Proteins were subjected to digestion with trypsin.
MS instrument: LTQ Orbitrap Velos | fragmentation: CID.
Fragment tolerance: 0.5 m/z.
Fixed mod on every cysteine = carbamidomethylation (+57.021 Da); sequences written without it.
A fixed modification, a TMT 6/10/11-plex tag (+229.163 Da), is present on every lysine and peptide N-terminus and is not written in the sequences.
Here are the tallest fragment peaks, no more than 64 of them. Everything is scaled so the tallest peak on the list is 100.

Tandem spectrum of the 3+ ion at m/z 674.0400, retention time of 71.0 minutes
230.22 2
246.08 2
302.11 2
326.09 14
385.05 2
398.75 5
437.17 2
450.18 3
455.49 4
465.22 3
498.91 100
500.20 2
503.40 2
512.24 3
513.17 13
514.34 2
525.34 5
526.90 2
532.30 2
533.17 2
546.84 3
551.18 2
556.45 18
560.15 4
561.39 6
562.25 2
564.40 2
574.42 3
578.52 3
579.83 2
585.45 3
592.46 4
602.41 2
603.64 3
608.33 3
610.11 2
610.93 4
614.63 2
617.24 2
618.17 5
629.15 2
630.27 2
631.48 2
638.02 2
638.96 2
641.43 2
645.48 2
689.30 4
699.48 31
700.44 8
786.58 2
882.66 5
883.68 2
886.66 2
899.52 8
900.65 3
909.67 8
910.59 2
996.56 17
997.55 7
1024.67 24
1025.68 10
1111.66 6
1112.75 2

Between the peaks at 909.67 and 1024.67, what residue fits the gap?
Subtraction gives 115.00, which matches the residue mass of aspartate (D) (115.03).

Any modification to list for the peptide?
No modification to report.

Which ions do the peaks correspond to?
- 246.08: y2 +AR
- 503.40: y5 +AGE
- 689.30: y7 +AD
- 899.52: y9 +PL
- 996.56: y10 +P
- 498.91: y10++
- 1111.66: y11 +D
- 556.45: y11++
- 699.48: b4
- 909.67: b6 +PL
- 1024.67: b7 +D
- 561.39: b8++ +P
- 513.17: b3 or b7++
- 700.44: b4 isotope
- 900.65: y9 isotope
- 910.59: b6 isotope
- 997.55: y10 isotope
- 1025.68: b7 isotope
- 1112.75: y11 isotope

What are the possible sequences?
ALVWPLDPPLADAGEAR
Confidence in the match: 0.99

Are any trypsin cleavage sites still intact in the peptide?
Zero missed sites.